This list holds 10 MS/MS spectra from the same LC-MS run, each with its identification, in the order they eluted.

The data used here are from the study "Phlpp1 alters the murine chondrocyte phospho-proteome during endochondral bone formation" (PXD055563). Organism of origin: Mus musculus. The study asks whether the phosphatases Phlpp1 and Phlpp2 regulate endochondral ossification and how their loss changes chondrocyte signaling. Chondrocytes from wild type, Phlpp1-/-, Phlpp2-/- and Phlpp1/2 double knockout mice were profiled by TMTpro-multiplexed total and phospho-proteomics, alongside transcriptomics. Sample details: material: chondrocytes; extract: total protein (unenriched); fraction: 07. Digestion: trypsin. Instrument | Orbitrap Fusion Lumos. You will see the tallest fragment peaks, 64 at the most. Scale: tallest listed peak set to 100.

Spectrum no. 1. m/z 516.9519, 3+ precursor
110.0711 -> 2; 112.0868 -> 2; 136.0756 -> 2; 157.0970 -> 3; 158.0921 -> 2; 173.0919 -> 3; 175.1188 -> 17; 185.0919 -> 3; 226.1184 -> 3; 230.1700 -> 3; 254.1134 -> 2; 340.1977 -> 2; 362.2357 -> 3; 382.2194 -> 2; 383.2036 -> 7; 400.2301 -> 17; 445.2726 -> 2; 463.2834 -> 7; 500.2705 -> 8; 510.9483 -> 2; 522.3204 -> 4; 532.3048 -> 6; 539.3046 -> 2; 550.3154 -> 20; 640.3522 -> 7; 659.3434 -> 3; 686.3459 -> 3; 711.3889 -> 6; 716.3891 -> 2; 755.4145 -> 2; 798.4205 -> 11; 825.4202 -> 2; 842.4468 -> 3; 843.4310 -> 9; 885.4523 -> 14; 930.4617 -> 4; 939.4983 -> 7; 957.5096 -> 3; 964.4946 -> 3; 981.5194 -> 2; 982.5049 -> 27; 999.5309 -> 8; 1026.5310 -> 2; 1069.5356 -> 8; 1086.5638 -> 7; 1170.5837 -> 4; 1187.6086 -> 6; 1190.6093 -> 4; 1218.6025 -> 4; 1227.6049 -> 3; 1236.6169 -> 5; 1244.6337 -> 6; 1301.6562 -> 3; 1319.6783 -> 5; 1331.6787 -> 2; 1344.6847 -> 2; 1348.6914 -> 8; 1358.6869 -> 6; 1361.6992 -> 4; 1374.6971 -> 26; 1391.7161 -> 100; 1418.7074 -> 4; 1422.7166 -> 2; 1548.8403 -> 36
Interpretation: [TMTpro]-GTSPSSATRPQR, strong
Annotated peaks:
- 112.0868: R-NH3 immonium
- 157.0970: internal SP-CO
- 158.0921: y1-NH3
- 173.0919: internal AT
- 175.1188: y1
- 185.0919: internal SP
- 226.1184: internal PQ
- 362.2357: b1
- 382.2194: y3-H2O
- 383.2036: y3-NH3
- 400.2301: y3
- 445.2726: b2-H2O
- 463.2834: b2
- 500.2705: y9++
- 510.9483: prec-H2O+++
- 522.3204: a3
- 532.3048: b3-H2O
- 539.3046: y4-NH3
- 550.3154: b3
- 640.3522: y5-NH3
- 711.3889: y6-NH3
- 716.3891: b5-H2O
- 798.4205: y7-NH3
- 885.4523: y8-NH3
- 981.5194: y9-H2O
- 982.5049: y9-NH3
- 999.5309: y9
- 1069.5356: y10-NH3
- 1086.5638: y10
- 1170.5837: y11-NH3
- 1187.6086: y11
- 1548.8403: prec

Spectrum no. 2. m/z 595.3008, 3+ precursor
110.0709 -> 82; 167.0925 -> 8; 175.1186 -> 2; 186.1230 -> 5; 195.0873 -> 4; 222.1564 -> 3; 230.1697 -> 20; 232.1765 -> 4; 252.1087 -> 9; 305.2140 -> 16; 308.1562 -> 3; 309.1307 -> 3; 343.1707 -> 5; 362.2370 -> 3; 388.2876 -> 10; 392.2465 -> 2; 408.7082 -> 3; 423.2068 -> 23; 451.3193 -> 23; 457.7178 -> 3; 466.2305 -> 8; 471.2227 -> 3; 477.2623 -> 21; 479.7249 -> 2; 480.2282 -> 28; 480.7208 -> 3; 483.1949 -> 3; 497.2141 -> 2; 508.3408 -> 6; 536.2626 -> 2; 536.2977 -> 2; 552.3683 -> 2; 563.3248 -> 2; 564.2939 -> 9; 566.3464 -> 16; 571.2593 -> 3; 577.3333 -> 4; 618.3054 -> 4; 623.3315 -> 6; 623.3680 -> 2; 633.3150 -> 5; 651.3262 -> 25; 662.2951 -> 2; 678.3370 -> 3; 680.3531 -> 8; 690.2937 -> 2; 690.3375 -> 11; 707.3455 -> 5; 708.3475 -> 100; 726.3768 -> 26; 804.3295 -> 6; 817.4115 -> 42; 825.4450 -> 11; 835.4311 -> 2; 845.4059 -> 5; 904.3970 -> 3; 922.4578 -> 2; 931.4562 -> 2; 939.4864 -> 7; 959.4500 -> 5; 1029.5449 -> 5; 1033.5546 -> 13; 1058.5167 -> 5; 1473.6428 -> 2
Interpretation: [TMTpro]-GDSSGHNVC[Carbamidomethyl]DK[TMTpro], very strong
Annotated peaks:
- 110.0709: H immonium
- 167.0925: internal GH-CO
- 195.0873: internal GH
- 252.1087: internal HN
- 305.2140: cleaved tag
- 309.1307: internal GHN
- 362.2370: b1
- 423.2068: b6++
- 451.3193: y1
- 471.2227: b7-H2O++
- 477.2623: b2
- 480.2282: b7++
- 536.2977: a3
- 564.2939: b3
- 566.3464: y2
- 623.3315: a4
- 633.3150: b4-H2O
- 651.3262: b4
- 680.3531: a5
- 690.3375: b5-H2O
- 708.3475: b5
- 726.3768: y3
- 817.4115: a6
- 825.4450: y4
- 845.4059: b6
- 922.4578: y5-NH3
- 931.4562: a7
- 939.4864: y5
- 959.4500: b7
- 1058.5167: b8

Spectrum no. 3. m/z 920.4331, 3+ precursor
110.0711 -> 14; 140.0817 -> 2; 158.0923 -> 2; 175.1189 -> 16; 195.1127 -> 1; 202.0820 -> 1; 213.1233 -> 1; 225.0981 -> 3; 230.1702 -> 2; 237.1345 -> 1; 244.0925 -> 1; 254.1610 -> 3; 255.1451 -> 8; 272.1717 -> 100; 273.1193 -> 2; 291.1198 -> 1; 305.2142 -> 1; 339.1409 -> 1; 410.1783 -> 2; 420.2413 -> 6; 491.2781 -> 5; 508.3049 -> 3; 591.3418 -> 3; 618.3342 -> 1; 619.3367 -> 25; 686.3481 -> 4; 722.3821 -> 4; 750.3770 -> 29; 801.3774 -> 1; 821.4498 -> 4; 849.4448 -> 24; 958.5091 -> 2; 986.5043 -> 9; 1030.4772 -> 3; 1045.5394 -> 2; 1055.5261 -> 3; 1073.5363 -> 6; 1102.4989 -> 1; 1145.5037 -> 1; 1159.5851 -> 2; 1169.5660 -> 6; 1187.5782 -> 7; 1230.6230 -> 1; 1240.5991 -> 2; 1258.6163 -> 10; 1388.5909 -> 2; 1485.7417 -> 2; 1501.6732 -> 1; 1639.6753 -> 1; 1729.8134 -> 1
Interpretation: [TMTpro]-DAQMVHSNALNEDTQDELGDPR, very strong
Annotated peaks:
- 110.0711: H immonium
- 158.0923: y1-NH3
- 175.1189: y1
- 202.0820: internal SN
- 225.0981: internal HS
- 237.1345: internal VH
- 244.0925: internal NE
- 254.1610: y2-H2O
- 255.1451: y2-NH3
- 272.1717: y2
- 273.1193: internal SNA
- 305.2142: cleaved tag
- 339.1409: internal HSN
- 410.1783: internal HSNA
- 420.2413: b1
- 491.2781: b2
- 591.3418: a3
- 619.3367: b3
- 686.3481: y6
- 722.3821: a4
- 750.3770: b4
- 801.3774: y7
- 821.4498: a5
- 849.4448: b5
- 958.5091: a6
- 986.5043: b6
- 1030.4772: y9
- 1045.5394: a7
- 1055.5261: b7-H2O
- 1073.5363: b7
- 1145.5037: y10
- 1159.5851: a8
- 1169.5660: b8-H2O
- 1187.5782: b8
- 1230.6230: a9
- 1240.5991: b9-H2O
- 1258.6163: b9
- 1388.5909: y12
- 1485.7417: b11
- 1501.6732: y13
- 1729.8134: b13

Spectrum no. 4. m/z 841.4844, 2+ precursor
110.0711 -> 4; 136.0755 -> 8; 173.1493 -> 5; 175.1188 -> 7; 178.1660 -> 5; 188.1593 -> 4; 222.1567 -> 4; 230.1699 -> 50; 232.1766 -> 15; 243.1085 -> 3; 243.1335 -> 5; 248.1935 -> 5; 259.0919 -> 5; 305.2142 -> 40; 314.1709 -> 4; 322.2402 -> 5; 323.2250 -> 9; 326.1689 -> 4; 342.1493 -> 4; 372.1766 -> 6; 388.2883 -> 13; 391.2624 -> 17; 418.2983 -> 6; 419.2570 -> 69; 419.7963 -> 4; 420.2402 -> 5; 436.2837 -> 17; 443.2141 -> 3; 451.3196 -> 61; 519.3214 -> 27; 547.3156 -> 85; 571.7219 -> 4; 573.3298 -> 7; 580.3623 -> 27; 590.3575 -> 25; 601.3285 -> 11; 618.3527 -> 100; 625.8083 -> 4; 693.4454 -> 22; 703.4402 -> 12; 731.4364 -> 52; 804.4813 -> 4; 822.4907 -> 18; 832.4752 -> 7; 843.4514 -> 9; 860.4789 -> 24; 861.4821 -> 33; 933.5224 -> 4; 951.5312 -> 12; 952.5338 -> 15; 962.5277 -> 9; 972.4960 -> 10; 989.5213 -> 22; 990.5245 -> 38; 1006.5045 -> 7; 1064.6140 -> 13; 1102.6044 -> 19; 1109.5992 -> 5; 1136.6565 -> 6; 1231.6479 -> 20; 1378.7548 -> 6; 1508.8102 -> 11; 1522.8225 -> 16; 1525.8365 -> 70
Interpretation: [TMTpro]-NQAIEELEK[TMTpro], very strong
Annotated peaks:
- 243.1335: internal IE
- 259.0919: internal EE
- 305.2142: cleaved tag
- 314.1709: internal AIE
- 372.1766: internal IEE
- 391.2624: a1
- 419.2570: b1
- 443.2141: internal AIEE
- 451.3196: y1
- 519.3214: a2
- 547.3156: b2
- 580.3623: y2
- 590.3575: a3
- 601.3285: b3-NH3
- 618.3527: b3
- 693.4454: y3
- 703.4402: a4
- 731.4364: b4
- 804.4813: y4-H2O
- 822.4907: y4
- 832.4752: prec-H2O++
- 843.4514: b5-NH3
- 860.4789: b5
- 933.5224: y5-H2O
- 951.5312: y5
- 972.4960: b6-NH3
- 989.5213: b6
- 1064.6140: y6
- 1102.6044: b7
- 1231.6479: b8

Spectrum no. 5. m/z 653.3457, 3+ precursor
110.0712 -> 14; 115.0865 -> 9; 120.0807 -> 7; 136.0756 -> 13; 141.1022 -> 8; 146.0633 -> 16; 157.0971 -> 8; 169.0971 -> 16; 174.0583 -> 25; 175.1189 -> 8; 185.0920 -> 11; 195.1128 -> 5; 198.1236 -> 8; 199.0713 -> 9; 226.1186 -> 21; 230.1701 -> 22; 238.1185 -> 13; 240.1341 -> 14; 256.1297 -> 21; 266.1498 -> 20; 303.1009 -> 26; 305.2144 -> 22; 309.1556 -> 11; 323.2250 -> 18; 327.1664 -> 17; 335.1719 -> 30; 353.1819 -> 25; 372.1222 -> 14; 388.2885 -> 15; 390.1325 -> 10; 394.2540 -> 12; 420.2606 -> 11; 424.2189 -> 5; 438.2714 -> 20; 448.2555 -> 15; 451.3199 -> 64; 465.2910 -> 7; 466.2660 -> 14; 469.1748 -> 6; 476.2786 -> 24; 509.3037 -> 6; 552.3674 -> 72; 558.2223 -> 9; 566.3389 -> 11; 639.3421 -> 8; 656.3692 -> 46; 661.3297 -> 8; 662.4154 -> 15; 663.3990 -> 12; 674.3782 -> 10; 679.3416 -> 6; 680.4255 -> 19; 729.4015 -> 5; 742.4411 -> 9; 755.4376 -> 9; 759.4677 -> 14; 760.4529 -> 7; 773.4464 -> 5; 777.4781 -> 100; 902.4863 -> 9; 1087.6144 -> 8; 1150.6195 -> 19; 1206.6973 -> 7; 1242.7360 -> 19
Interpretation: [Acetyl]-MESPAASPPASLPQTK[TMTpro], very strong
Annotated peaks:
- 141.1022: internal PA-CO
- 146.0633: a1
- 157.0971: internal SP-CO
- 169.0971: internal PA
- 174.0583: b1
- 185.0920: internal SP
- 195.1128: internal PP
- 198.1236: internal PQ-CO
- 226.1186: internal PQ
- 238.1185: internal SPA-H2O
- 240.1341: internal PAA
- 256.1297: internal SPA
- 266.1498: internal PPA
- 303.1009: b2
- 305.2144: cleaved tag
- 309.1556: internal PQT-H2O
- 327.1664: internal PQT
- 353.1819: internal ASPP
- 372.1222: b3-H2O
- 390.1325: b3
- 424.2189: internal PAASP
- 451.3199: y1
- 466.2660: internal PPASL
- 469.1748: b4-H2O
- 552.3674: y2
- 558.2223: b5
- 662.4154: y3-H2O
- 663.3990: y3-NH3
- 680.4255: y3
- 759.4677: y4-H2O
- 760.4529: y4-NH3
- 777.4781: y4
- 1242.7360: y9

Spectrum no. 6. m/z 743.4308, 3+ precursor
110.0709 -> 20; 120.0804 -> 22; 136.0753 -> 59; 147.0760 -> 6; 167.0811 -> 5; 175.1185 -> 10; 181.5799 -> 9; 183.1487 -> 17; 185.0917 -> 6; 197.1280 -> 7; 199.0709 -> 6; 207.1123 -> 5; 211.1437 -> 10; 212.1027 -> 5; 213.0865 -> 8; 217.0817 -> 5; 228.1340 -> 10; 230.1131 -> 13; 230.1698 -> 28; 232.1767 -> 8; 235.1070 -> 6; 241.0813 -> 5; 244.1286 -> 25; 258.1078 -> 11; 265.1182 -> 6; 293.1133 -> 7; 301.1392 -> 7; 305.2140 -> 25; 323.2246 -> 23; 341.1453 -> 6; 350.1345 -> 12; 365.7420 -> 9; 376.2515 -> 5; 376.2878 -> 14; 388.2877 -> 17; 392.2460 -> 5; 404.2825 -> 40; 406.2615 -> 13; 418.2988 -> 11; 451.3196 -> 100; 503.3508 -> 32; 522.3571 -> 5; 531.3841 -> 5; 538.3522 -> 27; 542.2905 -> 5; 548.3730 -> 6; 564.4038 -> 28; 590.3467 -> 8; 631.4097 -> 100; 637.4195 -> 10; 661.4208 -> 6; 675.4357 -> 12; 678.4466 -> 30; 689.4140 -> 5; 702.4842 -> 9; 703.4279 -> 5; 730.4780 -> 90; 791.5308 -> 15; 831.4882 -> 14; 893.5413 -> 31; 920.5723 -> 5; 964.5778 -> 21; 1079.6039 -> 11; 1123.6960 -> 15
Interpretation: [TMTpro]-VVQVYADTQEINLK[TMTpro], very strong
Annotated peaks:
- 136.0753: Y immonium
- 199.0709: internal DT-H2O
- 207.1123: internal YA-CO
- 212.1027: internal TQ-H2O
- 217.0817: internal DT
- 228.1340: internal VQ
- 230.1131: internal TQ
- 235.1070: internal YA
- 258.1078: internal QE
- 305.2140: cleaved tag
- 350.1345: internal YAD
- 376.2878: a1
- 404.2825: b1
- 451.3196: y1
- 503.3508: b2
- 564.4038: y2
- 631.4097: b3
- 661.4208: y3-NH3
- 678.4466: y3
- 702.4842: a4
- 730.4780: b4
- 791.5308: y4
- 893.5413: b5
- 920.5723: y5
- 964.5778: b6
- 1079.6039: b7

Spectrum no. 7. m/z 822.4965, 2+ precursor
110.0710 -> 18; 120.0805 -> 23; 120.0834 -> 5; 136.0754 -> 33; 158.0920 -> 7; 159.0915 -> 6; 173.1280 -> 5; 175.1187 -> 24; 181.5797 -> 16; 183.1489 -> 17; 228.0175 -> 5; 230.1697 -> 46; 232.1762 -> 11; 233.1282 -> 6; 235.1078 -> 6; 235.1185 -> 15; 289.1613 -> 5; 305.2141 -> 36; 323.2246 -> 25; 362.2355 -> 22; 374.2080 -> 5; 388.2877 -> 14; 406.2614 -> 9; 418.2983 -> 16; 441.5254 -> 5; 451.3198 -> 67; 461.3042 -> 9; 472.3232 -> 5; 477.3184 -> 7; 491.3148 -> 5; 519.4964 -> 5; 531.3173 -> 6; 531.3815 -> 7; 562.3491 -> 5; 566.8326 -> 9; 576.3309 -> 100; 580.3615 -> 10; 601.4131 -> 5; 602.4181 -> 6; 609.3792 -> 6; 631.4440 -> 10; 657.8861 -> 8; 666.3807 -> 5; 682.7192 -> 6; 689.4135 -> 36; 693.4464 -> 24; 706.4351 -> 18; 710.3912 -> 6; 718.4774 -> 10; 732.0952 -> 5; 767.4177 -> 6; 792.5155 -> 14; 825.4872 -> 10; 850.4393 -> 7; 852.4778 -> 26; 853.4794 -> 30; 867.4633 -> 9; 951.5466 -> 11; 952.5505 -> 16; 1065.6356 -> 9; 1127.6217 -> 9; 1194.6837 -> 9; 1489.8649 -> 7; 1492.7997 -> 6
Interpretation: [TMTpro]-GVDLYVLEK[TMTpro], very strong
Annotated peaks:
- 136.0754: Y immonium
- 305.2141: cleaved tag
- 362.2355: b1
- 451.3198: y1
- 461.3042: b2
- 562.3491: y2-H2O
- 576.3309: b3
- 580.3615: y2
- 689.4135: b4
- 693.4464: y3
- 792.5155: y4
- 852.4778: b5
- 951.5466: b6

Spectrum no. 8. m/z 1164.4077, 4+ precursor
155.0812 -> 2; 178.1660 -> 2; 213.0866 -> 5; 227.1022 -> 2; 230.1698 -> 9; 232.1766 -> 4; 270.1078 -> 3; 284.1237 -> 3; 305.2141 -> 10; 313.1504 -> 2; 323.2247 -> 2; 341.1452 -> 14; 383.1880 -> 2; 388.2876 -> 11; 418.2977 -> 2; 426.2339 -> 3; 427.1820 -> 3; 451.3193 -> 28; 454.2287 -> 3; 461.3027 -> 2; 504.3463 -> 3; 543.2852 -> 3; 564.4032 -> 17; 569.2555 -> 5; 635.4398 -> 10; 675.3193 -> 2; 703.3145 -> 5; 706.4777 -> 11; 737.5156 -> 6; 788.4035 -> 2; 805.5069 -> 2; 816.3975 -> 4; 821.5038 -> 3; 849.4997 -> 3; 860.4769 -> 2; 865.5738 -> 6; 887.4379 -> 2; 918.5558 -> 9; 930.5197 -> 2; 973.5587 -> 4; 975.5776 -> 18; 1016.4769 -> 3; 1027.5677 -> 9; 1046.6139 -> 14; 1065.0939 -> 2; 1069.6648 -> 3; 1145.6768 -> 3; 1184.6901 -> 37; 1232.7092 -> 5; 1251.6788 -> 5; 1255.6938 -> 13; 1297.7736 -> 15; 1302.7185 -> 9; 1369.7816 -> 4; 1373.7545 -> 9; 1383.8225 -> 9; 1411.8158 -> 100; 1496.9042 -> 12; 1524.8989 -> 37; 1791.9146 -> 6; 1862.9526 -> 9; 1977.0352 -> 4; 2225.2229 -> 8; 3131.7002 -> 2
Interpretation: [TMTpro]-K[TMTpro]QGFDLNIPGGEIDTSLK[TMTpro]APDVDVSVAGPDAALK[TMTpro], very strong
Annotated peaks:
- 155.0812: internal PG
- 213.0866: internal PD
- 270.1078: internal GPD
- 284.1237: internal APD
- 305.2141: cleaved tag
- 341.1452: internal PGGE
- 427.1820: internal PDVD
- 451.3193: y1
- 454.2287: internal PGGEI
- 504.3463: internal K[TMTpro]A
- 564.4032: y2
- 569.2555: internal PGGEID
- 635.4398: y3
- 706.4777: y4
- 737.5156: b1
- 821.5038: y5
- 865.5738: b2
- 918.5558: y6
- 975.5776: y7
- 1046.6139: y8
- 1069.6648: b4
- 1145.6768: y9
- 1184.6901: b5
- 1232.7092: y10
- 1297.7736: b6
- 1383.8225: a7
- 1411.8158: b7
- 1496.9042: a8
- 1524.8989: b8

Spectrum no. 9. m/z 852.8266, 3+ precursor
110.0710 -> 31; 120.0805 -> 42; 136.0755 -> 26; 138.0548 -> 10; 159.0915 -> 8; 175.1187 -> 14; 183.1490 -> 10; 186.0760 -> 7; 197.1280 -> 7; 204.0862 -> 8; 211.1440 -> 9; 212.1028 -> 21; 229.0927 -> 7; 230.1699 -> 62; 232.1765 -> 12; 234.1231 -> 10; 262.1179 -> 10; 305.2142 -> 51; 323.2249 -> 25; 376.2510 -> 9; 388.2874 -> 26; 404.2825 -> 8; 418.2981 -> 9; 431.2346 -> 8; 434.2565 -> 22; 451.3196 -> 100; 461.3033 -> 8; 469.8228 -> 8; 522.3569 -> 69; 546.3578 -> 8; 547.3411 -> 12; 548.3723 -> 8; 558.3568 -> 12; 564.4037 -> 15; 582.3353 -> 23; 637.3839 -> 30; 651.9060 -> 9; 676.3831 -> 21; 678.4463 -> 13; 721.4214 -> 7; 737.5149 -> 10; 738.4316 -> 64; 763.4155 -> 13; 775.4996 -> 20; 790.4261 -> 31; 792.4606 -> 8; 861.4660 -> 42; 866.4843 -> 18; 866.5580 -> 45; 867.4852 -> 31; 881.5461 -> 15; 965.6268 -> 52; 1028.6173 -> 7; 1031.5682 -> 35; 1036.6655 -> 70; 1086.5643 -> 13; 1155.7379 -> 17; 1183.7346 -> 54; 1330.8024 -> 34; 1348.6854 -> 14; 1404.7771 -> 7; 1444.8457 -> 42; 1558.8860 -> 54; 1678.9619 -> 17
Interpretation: [TMTpro]-K[TMTpro]EVAFFNNFLTDAK[TMTpro], very strong
Annotated peaks:
- 120.0805: F immonium
- 229.0927: internal NN
- 234.1231: internal FN-CO
- 262.1179: internal FN
- 305.2142: cleaved tag
- 451.3196: y1
- 522.3569: y2
- 637.3839: y3
- 737.5149: b1
- 738.4316: y4
- 866.5580: b2
- 965.6268: b3
- 1036.6655: b4
- 1155.7379: a5
- 1183.7346: b5
- 1330.8024: b6
- 1444.8457: b7
- 1558.8860: b8

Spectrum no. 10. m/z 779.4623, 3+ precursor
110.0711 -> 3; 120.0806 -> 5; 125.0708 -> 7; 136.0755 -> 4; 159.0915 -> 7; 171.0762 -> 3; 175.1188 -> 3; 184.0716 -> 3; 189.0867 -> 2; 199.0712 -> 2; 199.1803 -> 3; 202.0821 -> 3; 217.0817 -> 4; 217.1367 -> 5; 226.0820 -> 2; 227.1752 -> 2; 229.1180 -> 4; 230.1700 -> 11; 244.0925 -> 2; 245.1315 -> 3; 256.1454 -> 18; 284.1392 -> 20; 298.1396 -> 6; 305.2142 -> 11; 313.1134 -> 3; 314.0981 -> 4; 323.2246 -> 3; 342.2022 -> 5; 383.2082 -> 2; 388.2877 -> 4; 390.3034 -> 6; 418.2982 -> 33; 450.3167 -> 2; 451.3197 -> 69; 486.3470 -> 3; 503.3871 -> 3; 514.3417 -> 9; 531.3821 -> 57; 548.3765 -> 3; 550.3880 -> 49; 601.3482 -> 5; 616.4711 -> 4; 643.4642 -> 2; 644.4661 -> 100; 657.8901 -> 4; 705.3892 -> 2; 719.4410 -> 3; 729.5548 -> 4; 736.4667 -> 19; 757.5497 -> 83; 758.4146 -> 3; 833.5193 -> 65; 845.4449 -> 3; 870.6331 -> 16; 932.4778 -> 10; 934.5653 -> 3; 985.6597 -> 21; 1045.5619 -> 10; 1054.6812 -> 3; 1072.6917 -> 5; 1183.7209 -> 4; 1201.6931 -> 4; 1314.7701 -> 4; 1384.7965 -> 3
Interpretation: [TMTpro]-LIIILDSENSTPWVK[TMTpro], very strong
Annotated peaks:
- 159.0915: W immonium
- 171.0762: internal ST-H2O
- 184.0716: internal NS-H2O
- 189.0867: internal ST
- 199.0712: internal SE-H2O
- 199.1803: internal II-CO
- 202.0821: internal NS
- 217.0817: internal SE
- 226.0820: internal EN-H2O
- 227.1752: internal II
- 229.1180: internal LD
- 244.0925: internal EN
- 256.1454: internal PW-CO
- 284.1392: internal PW
- 305.2142: cleaved tag
- 342.2022: internal ILD
- 383.2082: internal PWV
- 390.3034: a1
- 418.2982: b1
- 451.3197: y1
- 503.3871: a2
- 531.3821: b2
- 550.3880: y2
- 616.4711: a3
- 644.4661: b3
- 719.4410: y3-NH3
- 729.5548: a4
- 736.4667: y3
- 757.5497: b4
- 833.5193: y4
- 870.6331: b5
- 934.5653: y5
- 985.6597: b6
- 1054.6812: b7-H2O
- 1072.6917: b7
- 1183.7209: b8-H2O
- 1384.7965: b10-H2O